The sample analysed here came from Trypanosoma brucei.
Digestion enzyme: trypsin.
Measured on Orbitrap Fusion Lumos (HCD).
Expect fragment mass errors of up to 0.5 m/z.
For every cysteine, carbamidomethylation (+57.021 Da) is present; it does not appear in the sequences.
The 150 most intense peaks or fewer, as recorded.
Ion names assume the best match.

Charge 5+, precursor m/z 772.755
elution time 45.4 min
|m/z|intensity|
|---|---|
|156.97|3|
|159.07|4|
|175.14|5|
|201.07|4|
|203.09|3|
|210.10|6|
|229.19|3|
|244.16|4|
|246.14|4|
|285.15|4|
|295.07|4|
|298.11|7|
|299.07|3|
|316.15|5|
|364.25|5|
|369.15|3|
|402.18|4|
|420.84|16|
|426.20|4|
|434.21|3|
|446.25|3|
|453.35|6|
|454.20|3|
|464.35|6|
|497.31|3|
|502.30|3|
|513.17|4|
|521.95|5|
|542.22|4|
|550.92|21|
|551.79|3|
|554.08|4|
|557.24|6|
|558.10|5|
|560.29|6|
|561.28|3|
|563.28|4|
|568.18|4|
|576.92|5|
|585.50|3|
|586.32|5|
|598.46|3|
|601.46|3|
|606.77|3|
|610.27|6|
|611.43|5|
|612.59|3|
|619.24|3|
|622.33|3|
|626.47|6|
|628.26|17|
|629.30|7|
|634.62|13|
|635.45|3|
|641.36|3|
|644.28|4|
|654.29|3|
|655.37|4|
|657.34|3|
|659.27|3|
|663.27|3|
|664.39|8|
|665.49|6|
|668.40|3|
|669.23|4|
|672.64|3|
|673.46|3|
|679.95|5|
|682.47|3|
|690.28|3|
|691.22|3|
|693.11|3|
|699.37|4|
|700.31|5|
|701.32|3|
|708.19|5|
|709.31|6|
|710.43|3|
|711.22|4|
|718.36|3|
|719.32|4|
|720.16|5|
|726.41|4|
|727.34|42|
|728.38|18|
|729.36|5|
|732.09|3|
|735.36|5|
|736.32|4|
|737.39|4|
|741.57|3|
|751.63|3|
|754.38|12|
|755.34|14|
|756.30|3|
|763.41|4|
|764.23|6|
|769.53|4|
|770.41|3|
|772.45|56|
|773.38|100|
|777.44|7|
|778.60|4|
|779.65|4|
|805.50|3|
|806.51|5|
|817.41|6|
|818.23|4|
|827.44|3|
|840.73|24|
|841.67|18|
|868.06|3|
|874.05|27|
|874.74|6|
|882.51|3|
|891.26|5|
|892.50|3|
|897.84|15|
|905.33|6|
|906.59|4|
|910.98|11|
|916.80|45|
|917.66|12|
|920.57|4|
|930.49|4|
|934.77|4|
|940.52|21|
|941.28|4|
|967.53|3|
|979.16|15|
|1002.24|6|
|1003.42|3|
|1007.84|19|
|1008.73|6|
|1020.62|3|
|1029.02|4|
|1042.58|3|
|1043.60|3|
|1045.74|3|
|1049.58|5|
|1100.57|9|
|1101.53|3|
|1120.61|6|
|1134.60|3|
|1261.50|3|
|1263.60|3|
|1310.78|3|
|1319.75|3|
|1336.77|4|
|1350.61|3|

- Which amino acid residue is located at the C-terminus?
  Arginine, R.

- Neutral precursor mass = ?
  Result 3858.739 Da; calc: (m/z − 1.00728) × 5.

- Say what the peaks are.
  y1	175.14
y3	434.21
y4	563.28
y5	664.39
y6	777.44
y7(2+)	453.35
y8	1020.62
y9	1134.60
y10	1263.60
y11	1350.61
y23(3+)	840.73
y24(3+)	874.05
y25(3+)	897.84
y26(3+)	916.80
y27(3+)	940.52
y29(3+)	1007.84
b2	298.11
b5	557.24
b6	628.26
b7	727.34
b7(2+)	364.25
b8(2+)	420.84
b9(2+)	464.35
b10	1042.58
b10(2+)	521.95
b6-H2O	610.27
b7-H2O	709.31
a7	699.37
precursor-H2O(5+)	769.53
immonium W	159.07
b6 13C	629.30
b7-H2O 13C	710.43
b7 13C	728.38
y6 13C	778.60

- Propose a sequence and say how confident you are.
  HCGDSAVLSDAGAVADRGPGWGNATSSENDKITEMQR [very strong, 99%]

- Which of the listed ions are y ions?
  y1, y3, y4, y5, y6, y7, y8, y9, y10, y11, y23, y24, y25, y26, y27 and y29.

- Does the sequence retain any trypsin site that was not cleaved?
  Uncut after R17 and K31; total 2.

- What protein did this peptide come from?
  Uncharacterized protein (Tb10.26.0630, Q389K6), residues 223 to 259.

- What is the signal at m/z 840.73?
  You are looking at y23(3+) at m/z 840.73, which corresponds to the last 23 residues (ADRGPGWGNATSSENDKITEMQR), charge 3+.